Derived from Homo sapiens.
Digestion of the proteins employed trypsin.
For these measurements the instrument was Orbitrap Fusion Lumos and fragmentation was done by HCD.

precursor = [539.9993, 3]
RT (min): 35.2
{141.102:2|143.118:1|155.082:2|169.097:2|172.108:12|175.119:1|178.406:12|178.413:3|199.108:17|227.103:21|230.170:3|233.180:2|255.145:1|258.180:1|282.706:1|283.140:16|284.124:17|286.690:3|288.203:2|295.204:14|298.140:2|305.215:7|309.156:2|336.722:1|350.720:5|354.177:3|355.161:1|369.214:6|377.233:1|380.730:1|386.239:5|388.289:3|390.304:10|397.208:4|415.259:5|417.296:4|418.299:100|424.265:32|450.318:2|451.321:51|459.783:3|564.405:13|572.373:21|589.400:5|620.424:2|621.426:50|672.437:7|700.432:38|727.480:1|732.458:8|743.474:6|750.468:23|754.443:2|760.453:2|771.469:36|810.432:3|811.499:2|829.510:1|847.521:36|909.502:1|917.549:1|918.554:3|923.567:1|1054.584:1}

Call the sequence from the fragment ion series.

Precursor m/z = 539.9993, charge = 3+, neutral mass = 1616.976 Da.

Reading from the C-terminal end, the y series starts at water plus a proton (19.018):
y1 451.321: +432.303 = K(+304.21)
y2 564.405: +113.084 = L/I
y3 621.426: +57.021 = G
y4 750.468: +129.042 = E
y5 847.521: +97.053 = P
y6 918.554: +71.033 = A
Subtracting the last y ion from MH+: 699.43 = a gap of unknown composition

b ions, from the N-terminus, starting at a proton (1.007):
b1 418.299: +417.292 = L/I with the terminal +304.21
b3 572.373: +154.074 = maybe G + P; order not shown
b4 700.432: +128.059 = Q
b5 771.469: +71.037 = A
b 1054.584: +283.115 = maybe P + W; order not shown
The last b ion falls 545.39 short of MH+ minus water, which corresponds to maybe K(+304.21) + L/I; order not shown

What the steps support is [TMTpro]-L[gap 154.074]QAPEGLK[TMTpro]; they leave the rest open. Any L could be I.

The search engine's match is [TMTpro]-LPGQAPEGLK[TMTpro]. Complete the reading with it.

154.074 Da is PG, whose residues add up to 154.074.
The whole peptide comes to 1616.975 Da, against 1616.976 measured.

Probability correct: 99%
Explained peaks:
internal AP-CO 141.10
internal PG 155.08
internal AP 169.10
internal PE-CO 199.11
internal PE 227.10
y2++ 282.71
internal PGQ 283.14
internal PEG 284.12
internal APE 298.14
intact tag 305.22
internal PGQA 354.18
internal APEG 355.16
a1 390.30
internal PEGL 397.21
y5-H2O++ 415.26
b1 418.30
y5++ 424.27
y1 451.32
y6++ 459.78
y2 564.41
b3 572.37
y3 621.43
a4 672.44
b4 700.43
y4-H2O 732.46
a5 743.47
y4 750.47
b5-NH3 754.44
b5 771.47
y5-H2O 829.51
y5 847.52
y6 918.55
b8 1054.58